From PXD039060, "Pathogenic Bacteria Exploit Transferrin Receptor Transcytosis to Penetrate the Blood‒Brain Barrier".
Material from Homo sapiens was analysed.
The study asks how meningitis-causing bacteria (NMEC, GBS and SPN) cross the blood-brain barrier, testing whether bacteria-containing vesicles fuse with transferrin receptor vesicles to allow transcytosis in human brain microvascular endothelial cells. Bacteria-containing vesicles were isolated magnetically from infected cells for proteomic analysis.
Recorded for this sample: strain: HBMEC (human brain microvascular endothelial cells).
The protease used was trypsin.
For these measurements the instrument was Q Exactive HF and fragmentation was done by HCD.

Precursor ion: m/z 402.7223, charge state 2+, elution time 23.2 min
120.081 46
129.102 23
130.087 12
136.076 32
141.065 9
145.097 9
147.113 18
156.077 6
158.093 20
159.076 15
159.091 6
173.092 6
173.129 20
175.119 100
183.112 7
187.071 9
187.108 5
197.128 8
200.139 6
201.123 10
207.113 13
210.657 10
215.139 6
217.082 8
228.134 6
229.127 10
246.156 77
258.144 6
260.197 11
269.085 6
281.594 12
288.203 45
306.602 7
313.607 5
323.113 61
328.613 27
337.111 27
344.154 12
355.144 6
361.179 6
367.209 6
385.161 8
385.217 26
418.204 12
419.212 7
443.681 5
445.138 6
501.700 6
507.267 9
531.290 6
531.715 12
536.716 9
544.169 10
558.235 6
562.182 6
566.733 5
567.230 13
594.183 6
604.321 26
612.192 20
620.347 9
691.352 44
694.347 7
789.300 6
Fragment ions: y1 175.12; y5 604.32; y6 691.35; b2 201.12; b3 258.14; y1-NH3 158.09; b2-H2O 183.11; a2 173.13; Imm-W 159.09
Top hit: ISGWVSR 90%
Mods: none; Monoisotopic mass: 803.4290 Da; Error: +1.3 ppm; Bond coverage: 4 of 6; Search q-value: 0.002; Neutral mass: 803.430 Da; Termini: one end was not made by the enzyme; Residues the ladder does not order: W4-S6